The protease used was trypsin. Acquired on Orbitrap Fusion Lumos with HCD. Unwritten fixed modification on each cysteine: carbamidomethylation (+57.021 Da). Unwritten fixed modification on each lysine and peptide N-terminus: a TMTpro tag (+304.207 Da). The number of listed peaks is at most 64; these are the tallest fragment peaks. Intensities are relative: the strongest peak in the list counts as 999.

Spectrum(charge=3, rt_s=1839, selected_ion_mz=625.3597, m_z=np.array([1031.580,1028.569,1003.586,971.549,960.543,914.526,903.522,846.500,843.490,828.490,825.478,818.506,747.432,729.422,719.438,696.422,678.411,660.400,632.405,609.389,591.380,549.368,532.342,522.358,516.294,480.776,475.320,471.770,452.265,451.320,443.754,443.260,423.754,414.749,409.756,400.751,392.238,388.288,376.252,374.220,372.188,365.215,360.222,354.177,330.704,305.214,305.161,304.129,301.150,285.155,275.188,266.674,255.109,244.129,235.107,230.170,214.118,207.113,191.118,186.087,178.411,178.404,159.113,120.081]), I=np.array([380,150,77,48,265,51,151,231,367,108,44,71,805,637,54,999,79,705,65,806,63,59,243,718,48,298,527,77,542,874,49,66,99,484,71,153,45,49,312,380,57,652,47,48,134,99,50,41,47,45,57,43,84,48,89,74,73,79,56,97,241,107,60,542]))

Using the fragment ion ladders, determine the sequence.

Converting the precursor at m/z 625.3597 (3+) to neutral mass gives 1873.057 Da.

In the y series, reading runs from the C-terminus and begins at water plus a proton (19.018):
y1 451.320: +432.302 = K(+304.21)
y2 522.358: +71.038 = A
y3 609.389: +87.031 = S
y4 696.422: +87.033 = S
y5 843.490: +147.068 = F
y6 914.526: +71.036 = A
y7 971.549: +57.023 = G
y8 1028.569: +57.020 = G
The gap from the last y ion to the whole peptide (MH+) is 845.50, which corresponds to an unread stretch

b series, N-terminal end first, starting from the mass of a proton (1.007):
b1 376.252: +375.245 = A with the terminal +304.21
b2 475.320: +99.068 = V
b3 532.342: +57.022 = G
b4 660.400: +128.058 = Q
b5 747.432: +87.032 = S
b6 846.500: +99.068 = V
b7 903.522: +57.022 = G
b8 960.543: +57.021 = G
b9 1031.580: +71.037 = A

Match = AVGQSVGGAFSSAK, mass (calc.) = 1873.055 Da.

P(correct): 0.99
Peak assignments: 696.422 (y4) | 451.320 (y1) | 609.389 (y3) | 747.432 (b5) | 522.358 (y2) | 660.400 (b4) | 729.422 (b5-H2O) | 120.081 (imm. F) | 475.320 (b2) | 1031.580 (b9) | 843.490 (y5) | 376.252 (b1) | 960.543 (b8) | 532.342 (b3) | 846.500 (b6) | 903.522 (b7) | 1028.569 (y8) | 828.490 (b6-H2O) | 305.214 (intact tag) | 186.087 (int GQ) | 235.107 (int FS) | 678.411 (y4-H2O) | 207.113 (int FS-CO) | 1003.586 (a9) | 214.118 (int VGG) | 818.506 (a6) | 632.405 (a4) | 591.380 (y3-H2O) | 372.188 (int VGQS) | 719.438 (a5) | 914.526 (y6) | 971.549 (y7) | 244.129 (int SVG) | 301.150 (int SVGG) | 285.155 (int VGQ) | 825.478 (y5-H2O)